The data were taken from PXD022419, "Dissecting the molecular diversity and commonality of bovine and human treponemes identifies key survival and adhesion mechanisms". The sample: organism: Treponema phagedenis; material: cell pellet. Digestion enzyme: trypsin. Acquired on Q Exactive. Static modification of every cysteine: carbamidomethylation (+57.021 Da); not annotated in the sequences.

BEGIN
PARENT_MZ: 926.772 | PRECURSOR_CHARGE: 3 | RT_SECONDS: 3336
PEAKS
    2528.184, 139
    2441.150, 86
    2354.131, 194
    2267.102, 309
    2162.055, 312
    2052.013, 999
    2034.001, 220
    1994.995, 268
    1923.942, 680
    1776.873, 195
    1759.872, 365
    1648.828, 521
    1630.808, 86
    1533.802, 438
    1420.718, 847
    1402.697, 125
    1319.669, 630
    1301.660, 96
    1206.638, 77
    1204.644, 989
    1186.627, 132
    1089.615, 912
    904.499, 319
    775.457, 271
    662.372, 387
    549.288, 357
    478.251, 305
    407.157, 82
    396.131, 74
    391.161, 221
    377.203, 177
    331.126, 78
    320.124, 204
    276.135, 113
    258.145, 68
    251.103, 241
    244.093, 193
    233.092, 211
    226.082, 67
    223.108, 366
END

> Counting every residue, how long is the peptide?
26 amino acid residues.

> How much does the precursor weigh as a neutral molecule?
With 1.00728 as the proton mass, (m/z − 1.00728) × 3 = 2777.294 Da.

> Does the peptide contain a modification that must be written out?
Yes. Present: deamidation on N16.

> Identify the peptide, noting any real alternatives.
YSSSSSQGAFQDLTDN[+0.9840]GKEILATTEK
How sure: 99%
Competing matches: none close

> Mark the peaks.
377.20: y3
478.25: y4
549.29: y5
662.37: y6
775.46: y7
904.50: y8
1089.62: y10
1204.64: y11
1319.67: y12
1420.72: y13
1533.80: y14
1648.83: y15
1776.87: y16
1923.94: y17
1995.00: y18
2052.01: y19
2267.10: y21
2354.13: y22
2441.15: y23
2528.18: y24
251.10: b2
258.15: y2-H2O
1186.63: y11-H2O
1301.66: y12-H2O
1402.70: y13-H2O
1630.81: y15-H2O
1759.87: y16-NH3
2034.00: y19-H2O
2162.06: y20-H2O
233.09: b2-H2O
320.12: b3-H2O
407.16: b4-H2O
223.11: a2
244.09: int(QD)
276.14: int(FQ)
391.16: int(FQD)

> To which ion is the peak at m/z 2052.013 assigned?
At m/z 2052.013: y19, corresponding to the last 19 residues (GAFQDLTDNGKEILATTEK), charge 1+.

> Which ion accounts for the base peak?
Peak at m/z 2052.013, assigned y19: the last 19 residues (GAFQDLTDNGKEILATTEK), charge 1+.